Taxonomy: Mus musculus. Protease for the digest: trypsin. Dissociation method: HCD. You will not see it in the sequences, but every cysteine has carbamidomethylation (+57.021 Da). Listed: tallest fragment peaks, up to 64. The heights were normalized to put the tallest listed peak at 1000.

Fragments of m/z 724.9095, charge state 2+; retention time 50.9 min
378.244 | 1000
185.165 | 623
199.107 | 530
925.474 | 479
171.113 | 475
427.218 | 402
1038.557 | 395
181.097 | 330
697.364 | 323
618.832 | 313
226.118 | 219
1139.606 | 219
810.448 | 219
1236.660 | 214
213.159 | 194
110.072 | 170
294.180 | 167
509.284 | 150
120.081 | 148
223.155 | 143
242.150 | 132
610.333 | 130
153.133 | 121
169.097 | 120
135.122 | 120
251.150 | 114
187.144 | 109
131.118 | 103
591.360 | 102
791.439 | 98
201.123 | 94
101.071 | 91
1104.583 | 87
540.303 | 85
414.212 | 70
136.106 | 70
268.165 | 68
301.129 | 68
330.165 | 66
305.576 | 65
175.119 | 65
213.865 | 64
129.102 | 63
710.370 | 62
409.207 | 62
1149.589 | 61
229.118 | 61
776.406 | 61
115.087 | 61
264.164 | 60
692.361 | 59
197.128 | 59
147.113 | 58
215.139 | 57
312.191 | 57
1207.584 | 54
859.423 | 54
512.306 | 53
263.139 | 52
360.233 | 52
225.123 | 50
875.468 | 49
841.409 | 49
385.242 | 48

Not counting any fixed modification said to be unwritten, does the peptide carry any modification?
Yes, it bears a heavy SILAC label on K13.

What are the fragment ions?
y1 = 153.133, y3 = 378.244, y4 = 509.284, y5 = 610.333, y6 = 697.364, y7 = 810.448, y8 = 925.474, y9 = 1038.557, y10 = 1139.606, y11 = 1236.660, y11++ = 618.832, b2 = 213.159, y1-H2O = 135.122, y1-NH3 = 136.106, y2-NH3 = 264.164, y3-H2O = 360.233, a2 = 185.165, int. PT-CO = 171.113, int. PT-H2O = 181.097, int. TI-CO = 187.144, int. TI-H2O = 197.128, int. PT = 199.107, int. LS = 201.123, int. TI = 215.139, int. PQ = 226.118, int. ID = 229.118, int. LPT-H2O = 294.180, int. LPT = 312.191, int. TID = 330.165, int. PTID = 427.218, int. PTIDL = 540.303, imm(Q) = 101.071

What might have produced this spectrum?
VLPTIDLSTMPQK[+6.0201]
Chance of being right: 0.99

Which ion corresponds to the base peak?
Ion: y3. m/z: 378.244. Corresponds to the last 3 residues (PQK), charge 1+.